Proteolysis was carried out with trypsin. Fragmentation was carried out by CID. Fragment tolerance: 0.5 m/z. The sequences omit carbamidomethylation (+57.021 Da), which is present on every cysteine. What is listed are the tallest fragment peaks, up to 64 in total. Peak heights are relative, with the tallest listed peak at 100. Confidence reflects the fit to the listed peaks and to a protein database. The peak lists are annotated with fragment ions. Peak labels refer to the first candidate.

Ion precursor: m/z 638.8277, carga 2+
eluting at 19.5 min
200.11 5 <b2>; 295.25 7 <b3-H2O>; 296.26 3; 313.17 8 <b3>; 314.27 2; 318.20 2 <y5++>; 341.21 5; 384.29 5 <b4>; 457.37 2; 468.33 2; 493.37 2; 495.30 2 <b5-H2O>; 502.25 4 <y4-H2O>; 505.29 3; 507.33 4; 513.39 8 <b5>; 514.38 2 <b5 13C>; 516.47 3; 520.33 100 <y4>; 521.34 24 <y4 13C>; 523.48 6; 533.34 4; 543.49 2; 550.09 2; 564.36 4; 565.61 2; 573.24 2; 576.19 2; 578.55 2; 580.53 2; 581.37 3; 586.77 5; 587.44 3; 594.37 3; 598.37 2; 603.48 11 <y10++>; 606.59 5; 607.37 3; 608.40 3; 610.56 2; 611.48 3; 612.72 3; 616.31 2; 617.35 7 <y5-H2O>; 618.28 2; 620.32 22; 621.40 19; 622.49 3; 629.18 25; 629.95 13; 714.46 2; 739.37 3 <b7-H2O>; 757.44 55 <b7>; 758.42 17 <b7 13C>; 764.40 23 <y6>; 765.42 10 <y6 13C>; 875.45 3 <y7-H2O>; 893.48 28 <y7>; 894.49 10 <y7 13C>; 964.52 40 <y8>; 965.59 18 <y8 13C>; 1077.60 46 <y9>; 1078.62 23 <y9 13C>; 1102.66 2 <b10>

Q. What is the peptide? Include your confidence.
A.
  AKLAEEDPTFR	near certain